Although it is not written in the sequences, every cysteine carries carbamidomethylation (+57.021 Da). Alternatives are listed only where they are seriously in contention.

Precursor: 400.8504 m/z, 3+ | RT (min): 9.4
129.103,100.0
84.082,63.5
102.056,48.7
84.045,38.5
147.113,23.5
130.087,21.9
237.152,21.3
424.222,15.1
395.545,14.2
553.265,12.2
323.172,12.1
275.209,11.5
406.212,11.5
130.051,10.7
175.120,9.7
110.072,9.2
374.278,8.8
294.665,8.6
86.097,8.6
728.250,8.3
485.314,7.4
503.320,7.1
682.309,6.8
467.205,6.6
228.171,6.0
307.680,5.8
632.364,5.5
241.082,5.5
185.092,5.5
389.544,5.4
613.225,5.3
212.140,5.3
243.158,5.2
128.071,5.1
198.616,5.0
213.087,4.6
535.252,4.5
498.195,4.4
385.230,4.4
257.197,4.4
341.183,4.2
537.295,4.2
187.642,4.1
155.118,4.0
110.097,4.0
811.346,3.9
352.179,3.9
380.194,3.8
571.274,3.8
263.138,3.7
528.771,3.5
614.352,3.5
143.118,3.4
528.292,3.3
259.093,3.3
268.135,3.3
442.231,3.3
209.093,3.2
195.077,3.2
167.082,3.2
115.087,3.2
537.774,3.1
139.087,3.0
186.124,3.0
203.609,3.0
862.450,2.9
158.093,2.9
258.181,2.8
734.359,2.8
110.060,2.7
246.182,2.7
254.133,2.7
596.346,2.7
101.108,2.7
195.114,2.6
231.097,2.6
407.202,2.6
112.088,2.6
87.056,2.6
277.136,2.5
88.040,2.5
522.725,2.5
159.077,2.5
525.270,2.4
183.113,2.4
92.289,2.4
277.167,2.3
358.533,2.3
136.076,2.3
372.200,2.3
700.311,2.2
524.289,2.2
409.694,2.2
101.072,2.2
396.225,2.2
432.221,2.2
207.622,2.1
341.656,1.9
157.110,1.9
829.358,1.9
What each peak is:
175.120 y1 +R
237.152 y4++ +AAR
294.665 y5++ +D
352.179 y6++ +D
409.694 y7++ +D
467.205 y8++ +D
498.195 b4
613.225 b5 +D
728.250 b6 +D
157.110 y1-H2O
158.093 y1-NH3
385.230 y3-NH3
84.045 a1
88.040 imm(D)
101.072 imm(Q)
112.088 imm(R-NH3)
Peptide call: (-17.03)-QRDDDDAARR (99%)
Mods: cyclisation to pyroglutamate on the N-terminus; Elemental formula: C45H73N19O20; Monoisotopic mass: 1199.5279 Da; Precursor error: +1.2 ppm; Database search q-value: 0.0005; From protein: RRM domain-containing protein (FUG_LOCUS477309, A0A4U9ETH0); Order not fixed by the main ion series: Q1-R2, A7-R9

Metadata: organism=Fusarium graminearum. enzyme=trypsin. Acquired on Q Exactive.